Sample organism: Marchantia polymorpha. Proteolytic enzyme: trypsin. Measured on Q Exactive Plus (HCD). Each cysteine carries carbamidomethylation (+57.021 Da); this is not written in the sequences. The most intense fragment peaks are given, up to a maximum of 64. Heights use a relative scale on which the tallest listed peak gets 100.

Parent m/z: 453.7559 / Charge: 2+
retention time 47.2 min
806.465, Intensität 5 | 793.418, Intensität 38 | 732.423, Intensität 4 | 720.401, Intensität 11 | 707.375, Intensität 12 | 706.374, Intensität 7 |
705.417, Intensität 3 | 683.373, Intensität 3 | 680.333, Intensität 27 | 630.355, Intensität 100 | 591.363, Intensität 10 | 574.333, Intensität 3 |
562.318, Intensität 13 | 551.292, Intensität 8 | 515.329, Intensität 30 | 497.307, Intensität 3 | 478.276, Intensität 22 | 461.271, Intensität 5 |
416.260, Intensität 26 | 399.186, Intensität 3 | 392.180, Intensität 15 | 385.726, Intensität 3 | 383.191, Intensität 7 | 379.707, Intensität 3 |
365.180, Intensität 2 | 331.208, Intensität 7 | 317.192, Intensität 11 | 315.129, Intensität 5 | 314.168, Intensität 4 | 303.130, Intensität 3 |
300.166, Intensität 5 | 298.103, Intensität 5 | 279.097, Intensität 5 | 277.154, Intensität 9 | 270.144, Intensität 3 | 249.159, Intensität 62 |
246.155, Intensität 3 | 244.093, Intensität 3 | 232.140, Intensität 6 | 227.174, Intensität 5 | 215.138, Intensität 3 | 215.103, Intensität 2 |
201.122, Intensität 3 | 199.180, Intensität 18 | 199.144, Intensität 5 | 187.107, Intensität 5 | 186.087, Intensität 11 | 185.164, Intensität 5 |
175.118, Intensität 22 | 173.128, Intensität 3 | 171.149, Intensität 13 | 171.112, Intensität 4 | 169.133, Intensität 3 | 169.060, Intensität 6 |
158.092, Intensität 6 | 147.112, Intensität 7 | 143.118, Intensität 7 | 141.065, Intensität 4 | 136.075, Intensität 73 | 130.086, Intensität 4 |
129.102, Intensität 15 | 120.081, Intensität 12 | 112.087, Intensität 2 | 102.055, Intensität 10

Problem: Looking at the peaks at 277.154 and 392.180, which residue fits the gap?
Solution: The spacing comes out at 115.026. That corresponds to aspartate (D), residue mass 115.027.

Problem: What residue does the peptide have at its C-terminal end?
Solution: Residue: arginine (R).

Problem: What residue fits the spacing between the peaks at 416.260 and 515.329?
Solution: The peaks are 99.069 apart, matching valine (V) with residue mass 99.068.

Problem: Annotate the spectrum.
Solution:
y1 +R	175.118
y2 +A	246.155
y3 +A	317.192
y4 +V	416.260
y5 +V	515.329
y6 +D	630.355
y7 +Y	793.418
b2 +LY	277.154
b3 +D	392.180
y1-NH3	158.092
y3-NH3	300.166
a2	249.159
internal-VA-CO	143.118
internal-VA	171.112
internal-VV-CO	171.149
internal-DV-CO	187.107
internal-VV	199.144
internal-DV	215.103
internal-YD	279.097
internal-DVV	314.168
immonium R-NH3	112.087
immonium Y	136.075

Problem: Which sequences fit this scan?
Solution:
#1 LYDVVAAR, high, 99%
Another precursor seems to contribute: ANELFVGR, 2+, precursor 453.25. Ions: b2 186.087, y2 232.140, b3 315.129, y3 331.208, y4 478.276, y5 591.363, y6 720.401